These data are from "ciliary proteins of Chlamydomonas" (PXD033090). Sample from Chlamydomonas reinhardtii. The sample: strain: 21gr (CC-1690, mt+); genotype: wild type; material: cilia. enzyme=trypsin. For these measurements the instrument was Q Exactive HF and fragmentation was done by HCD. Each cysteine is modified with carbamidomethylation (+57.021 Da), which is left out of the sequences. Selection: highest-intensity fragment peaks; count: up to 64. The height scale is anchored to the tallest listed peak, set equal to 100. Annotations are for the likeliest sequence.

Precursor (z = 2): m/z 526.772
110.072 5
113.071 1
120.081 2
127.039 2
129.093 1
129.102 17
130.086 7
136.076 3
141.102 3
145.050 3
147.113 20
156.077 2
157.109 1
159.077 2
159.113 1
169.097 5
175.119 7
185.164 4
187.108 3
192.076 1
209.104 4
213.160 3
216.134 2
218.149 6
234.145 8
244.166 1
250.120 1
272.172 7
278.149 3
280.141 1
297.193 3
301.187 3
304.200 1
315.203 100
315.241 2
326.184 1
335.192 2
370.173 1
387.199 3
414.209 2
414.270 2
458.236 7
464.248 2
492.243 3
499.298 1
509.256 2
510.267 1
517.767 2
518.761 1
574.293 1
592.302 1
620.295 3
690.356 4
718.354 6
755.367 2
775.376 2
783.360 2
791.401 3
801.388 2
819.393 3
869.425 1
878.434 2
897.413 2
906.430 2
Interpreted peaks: [(147.113, "y1 +K"), (234.145, "y2 +S"), (335.192, "y3 +T"), (387.199, "b3 +RTE"), (458.236, "b4 +A"), (278.149, "b5++ +P"), (718.354, "b6 +Y"), (819.393, "b7 +T"), (906.430, "b8 +S"), (129.102, "y1-H2O"), (130.086, "y1-NH3"), (216.134, "y2-H2O"), (878.434, "y8-H2O"), (370.173, "b3-NH3"), (801.388, "b7-H2O"), (690.356, "a6"), (791.401, "a7"), (517.767, "p-H2O++"), (136.076, "imm Y")]
Potential peptides:
- RTEAPYTSK, probability 99%
PTMs: none
Calculated monoisotopic mass: 1051.5298 Da
Matched intensity: 32%
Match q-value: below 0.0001
Species: Chlamydomonas reinhardtii
Order not shown by the fragments: R1-E3